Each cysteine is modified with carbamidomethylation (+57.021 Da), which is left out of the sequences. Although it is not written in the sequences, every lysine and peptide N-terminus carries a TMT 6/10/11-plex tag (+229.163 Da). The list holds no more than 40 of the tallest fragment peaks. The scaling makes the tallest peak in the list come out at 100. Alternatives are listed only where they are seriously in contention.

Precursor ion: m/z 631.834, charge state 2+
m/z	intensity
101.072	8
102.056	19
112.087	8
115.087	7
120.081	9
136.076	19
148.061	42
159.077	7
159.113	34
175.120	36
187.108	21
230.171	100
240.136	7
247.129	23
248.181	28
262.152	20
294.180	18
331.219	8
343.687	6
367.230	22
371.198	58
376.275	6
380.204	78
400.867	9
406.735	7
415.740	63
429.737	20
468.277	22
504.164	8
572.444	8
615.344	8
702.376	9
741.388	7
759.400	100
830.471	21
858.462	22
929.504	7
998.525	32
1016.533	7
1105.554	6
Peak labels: y_1 at 148.061; y_2 at 247.129; b_1 at 367.230; b_2 at 468.277; b_3 at 615.344; b_4 at 702.376; b_5 at 759.400; b_5(2+) at 380.204; b_6 at 858.462; b_6(2+) at 429.737; b_7 at 929.504; b_8 at 1016.533; b_5-H2O at 741.388; b_5-H2O(2+) at 371.198; b_8-H2O at 998.525; a_6 at 830.471; internal AS at 159.077; internal SV-CO at 159.113; internal SV at 187.108; Imm-E at 102.056; Imm-F at 120.081; tag ion at 230.171
Suggested sequence: HTFSGVASVE
Certainty: 99%
Alternatives: none in contention
Molecular formula: C53[13C]4H88N13[15N]O18; Monoisotopic mass: 1261.6506 Da; Intensity explained: 71%; Cleavages seen: 9 of 9; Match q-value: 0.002; Protein's organism: Bos taurus; Cleavage: one end was not made by the enzyme

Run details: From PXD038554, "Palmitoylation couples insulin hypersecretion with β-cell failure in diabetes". Organism of origin: Mus musculus. Experimental condition: material: pancreatic islets; extract: acyl-RAC palmitoylated protein enrichment. Cleaved with trypsin. Note that the instrument was Q Exactive HF.